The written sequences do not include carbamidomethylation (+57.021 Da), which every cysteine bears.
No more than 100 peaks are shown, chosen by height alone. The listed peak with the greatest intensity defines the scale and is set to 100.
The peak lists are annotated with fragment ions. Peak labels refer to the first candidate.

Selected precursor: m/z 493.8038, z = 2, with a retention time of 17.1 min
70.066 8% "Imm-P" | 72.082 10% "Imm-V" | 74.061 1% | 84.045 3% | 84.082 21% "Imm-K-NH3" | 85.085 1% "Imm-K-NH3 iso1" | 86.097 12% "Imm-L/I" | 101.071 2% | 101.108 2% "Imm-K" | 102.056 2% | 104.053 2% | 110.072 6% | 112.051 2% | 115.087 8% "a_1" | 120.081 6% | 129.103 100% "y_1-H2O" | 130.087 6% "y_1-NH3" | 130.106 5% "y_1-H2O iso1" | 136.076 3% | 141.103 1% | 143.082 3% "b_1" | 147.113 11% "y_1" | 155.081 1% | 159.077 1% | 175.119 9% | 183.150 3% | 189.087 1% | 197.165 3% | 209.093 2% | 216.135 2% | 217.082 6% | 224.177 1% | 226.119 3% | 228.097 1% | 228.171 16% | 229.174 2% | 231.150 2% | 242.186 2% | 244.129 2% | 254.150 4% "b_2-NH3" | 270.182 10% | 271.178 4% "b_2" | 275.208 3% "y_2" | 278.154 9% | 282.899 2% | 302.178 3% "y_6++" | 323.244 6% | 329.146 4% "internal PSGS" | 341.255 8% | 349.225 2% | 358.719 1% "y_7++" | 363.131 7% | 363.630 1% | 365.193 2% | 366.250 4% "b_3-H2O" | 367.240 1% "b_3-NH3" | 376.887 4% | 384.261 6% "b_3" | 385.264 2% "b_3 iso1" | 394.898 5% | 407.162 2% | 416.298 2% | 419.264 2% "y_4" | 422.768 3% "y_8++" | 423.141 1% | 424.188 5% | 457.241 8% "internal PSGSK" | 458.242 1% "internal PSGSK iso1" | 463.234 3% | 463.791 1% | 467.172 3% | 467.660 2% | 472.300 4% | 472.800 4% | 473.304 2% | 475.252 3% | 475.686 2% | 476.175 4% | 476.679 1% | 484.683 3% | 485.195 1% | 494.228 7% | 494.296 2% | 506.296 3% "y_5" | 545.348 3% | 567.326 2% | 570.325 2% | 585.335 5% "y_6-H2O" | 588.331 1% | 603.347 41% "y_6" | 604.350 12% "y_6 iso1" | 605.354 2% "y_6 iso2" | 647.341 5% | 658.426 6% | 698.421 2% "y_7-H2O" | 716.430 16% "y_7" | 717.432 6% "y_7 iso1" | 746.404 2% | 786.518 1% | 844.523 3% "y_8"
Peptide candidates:
#1 [+43.0058]-VKLPSGSKK: 99%
Molecular formula: C43H79N13O13 | Mass error: +1.0 ppm | Share of listed intensity explained: 60% | From protein: Large ribosomal subunit protein uL2 (RPL8, P62917) | Location: 148-156 | Taxon: Homo sapiens | Neutral mass: 985.593 Da | Stretches of unproven order: G6-S7

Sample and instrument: The sample analysed here came from Homo sapiens. Conditions of this sample: material: lung tissue; clinical group: lung squamous cell carcinoma tumor; method: label-free LC-MS/MS, Q Exactive, basic reversed-phase fractionation; fraction: bRPLC fraction 06. The proteins had been digested by trypsin. How were the ions fragmented? By HCD.